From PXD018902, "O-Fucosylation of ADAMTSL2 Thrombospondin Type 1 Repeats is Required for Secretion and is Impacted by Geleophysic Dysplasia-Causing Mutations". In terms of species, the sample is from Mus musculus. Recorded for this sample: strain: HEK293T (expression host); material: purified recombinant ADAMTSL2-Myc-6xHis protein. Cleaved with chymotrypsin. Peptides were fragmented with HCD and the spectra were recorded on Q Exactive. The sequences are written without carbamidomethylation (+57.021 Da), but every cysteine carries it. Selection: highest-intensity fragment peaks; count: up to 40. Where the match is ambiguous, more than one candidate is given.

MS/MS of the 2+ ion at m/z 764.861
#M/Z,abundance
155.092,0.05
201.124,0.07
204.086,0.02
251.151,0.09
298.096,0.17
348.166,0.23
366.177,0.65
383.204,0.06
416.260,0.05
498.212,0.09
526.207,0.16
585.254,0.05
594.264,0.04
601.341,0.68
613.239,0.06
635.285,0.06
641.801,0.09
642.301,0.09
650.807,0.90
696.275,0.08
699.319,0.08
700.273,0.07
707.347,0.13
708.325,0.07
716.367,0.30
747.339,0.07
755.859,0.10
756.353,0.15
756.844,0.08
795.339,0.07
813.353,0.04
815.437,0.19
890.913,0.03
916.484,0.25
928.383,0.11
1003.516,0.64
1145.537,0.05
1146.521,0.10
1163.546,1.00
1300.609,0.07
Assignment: DLHCSTVDGQRQL (prob. 99%)
Modifications: only the fixed ones; Bond coverage: 11 of 12; Source protein: ADAMTS-like protein 2 (Adamtsl2, Q7TSK7); Specificity: one end was not made by the enzyme; Residues the ladder does not order: G9-Q10
Ion assignments: 416.260: y3, 601.341: y5, 716.367: y6, 815.437: y7, 916.484: y8, 1003.516: y9, 1163.546: y10, 1300.609: y11, 650.807: y11^2, 707.347: y12^2, 366.177: b3, 526.207: b4, 613.239: b5, 813.353: b7, 928.383: b8, 635.285: b11^2, 699.319: b12^2, 1145.537: y10-H2O, 1146.521: y10-NH3, 641.801: y11-H2O^2, 348.166: b3-H2O, 696.275: b6-H2O, 795.339: b7-H2O, 201.124: a2, 498.212: a4, 755.859: p-H2O^2, 756.353: p-NH3^2, 251.151: internal LH, 298.096: internal HC, 642.301: y11-H2O^2 13C